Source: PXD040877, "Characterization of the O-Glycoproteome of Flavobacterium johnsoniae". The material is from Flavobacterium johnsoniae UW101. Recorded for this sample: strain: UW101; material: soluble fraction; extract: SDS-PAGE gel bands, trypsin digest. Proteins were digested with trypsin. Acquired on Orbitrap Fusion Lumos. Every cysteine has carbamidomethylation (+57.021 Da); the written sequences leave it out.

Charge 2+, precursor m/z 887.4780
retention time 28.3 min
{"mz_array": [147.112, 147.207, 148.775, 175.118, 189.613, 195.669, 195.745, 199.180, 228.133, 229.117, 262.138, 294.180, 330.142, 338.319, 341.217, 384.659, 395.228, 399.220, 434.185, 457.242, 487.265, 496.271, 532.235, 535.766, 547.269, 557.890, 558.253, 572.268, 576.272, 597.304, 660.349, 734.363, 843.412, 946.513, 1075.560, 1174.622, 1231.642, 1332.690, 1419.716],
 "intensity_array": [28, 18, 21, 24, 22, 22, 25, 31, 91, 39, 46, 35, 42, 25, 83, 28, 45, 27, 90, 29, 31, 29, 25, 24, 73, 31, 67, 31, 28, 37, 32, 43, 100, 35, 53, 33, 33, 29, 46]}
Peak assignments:
175.118,y(1)
597.304,y(5)
734.363,y(6)
946.513,y(8)
1075.560,y(9)
1174.622,y(10)
1231.642,y(11)
1332.690,y(12)
1419.716,y(13)
199.180,a(2)
Candidate sequences:
1) IIQSTGVEVIHLGHDR - high
Modified residues: none | Monoisotopic mass: 1772.9533 Da | Precursor error: -6.7 ppm | Bonds covered: 9 of 15 | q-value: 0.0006 | Species: Flavobacterium johnsoniae | Neutral mass: 1772.941 Da